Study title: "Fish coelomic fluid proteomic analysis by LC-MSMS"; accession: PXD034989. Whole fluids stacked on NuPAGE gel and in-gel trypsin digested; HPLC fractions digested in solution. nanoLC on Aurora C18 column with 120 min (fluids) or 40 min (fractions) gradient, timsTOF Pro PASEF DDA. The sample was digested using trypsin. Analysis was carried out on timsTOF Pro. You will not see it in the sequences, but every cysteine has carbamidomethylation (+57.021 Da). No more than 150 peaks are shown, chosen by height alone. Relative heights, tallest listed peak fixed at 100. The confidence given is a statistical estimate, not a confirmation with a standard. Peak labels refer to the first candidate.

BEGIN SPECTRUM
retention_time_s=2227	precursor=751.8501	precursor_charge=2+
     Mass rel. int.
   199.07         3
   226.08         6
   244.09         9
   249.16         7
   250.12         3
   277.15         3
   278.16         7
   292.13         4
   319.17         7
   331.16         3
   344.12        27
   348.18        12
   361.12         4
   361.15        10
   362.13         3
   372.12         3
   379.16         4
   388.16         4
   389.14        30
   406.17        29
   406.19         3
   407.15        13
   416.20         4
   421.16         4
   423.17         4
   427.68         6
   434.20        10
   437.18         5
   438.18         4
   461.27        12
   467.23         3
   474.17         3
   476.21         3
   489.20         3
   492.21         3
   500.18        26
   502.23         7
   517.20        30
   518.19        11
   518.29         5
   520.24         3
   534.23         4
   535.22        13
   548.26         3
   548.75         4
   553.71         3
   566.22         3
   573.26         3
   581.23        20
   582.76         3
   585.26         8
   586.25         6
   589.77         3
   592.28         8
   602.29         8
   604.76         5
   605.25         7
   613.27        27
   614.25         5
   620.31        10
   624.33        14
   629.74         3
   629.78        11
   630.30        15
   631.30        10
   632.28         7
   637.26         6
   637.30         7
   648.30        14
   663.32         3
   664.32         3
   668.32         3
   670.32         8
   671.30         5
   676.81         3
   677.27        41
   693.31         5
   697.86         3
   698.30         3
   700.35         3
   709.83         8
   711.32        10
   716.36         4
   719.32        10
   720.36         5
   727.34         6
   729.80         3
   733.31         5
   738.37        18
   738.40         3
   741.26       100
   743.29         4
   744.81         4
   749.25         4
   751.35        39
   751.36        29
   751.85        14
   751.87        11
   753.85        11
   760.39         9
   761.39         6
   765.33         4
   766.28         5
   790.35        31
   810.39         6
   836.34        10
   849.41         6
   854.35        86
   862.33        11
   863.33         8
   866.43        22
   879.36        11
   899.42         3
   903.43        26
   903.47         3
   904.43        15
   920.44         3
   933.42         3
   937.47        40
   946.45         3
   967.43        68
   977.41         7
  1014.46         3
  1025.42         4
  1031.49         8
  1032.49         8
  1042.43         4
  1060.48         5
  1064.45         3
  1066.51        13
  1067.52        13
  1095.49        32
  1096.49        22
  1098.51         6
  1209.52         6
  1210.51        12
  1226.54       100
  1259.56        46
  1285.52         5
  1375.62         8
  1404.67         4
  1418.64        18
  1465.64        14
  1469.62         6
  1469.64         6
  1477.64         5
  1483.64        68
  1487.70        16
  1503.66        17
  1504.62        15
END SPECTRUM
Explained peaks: 348.18 y3 +SNK; 461.27 y4 +I; 624.33 y5 +Y; 738.37 y6 +N; 866.43 y7 +Q; 937.47 y8 +A; 1066.51 y9 +E; 1226.54 y10 +C; 670.32 y11^2 +I; 277.15 b2 +YI; 437.18 b3 +C; 566.22 b4 +E; 637.26 b5 +A; 765.33 b6 +Q; 879.36 b7 +N; 1042.43 b8 +Y; 331.16 y3-NH3; 720.36 y6-H2O; 849.41 y7-NH3; 920.44 y8-NH3; 1209.52 y10-NH3; 604.76 y10-H2O^2; 605.25 y10-NH3^2; 862.33 b7-NH3; 249.16 a2; 751.85 prec^2; 361.12 internal-CEA; 406.17 internal-QNY; 863.33 b7-NH3 13C
Proposed peptide: YICEAQNYISNK
Confidence in the match: very strong
Modified residues: only the fixed ones; Precursor error: -1.0 ppm; Share of listed intensity explained: 21%; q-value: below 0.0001; Observed mass: 1501.686 Da; Residues whose order the peaks leave open: S10-K12
Probable co-eluting peptide: QDYQLLCM(ox)DGSR/2 at m/z 751.33, with 244.09 b2; 319.17 y3; 407.15 b3; 434.20 y4; 535.22 b4; 581.23 y5; 648.30 b5; 741.26 y6; 854.35 y7; 967.43 y8; 1095.49 y9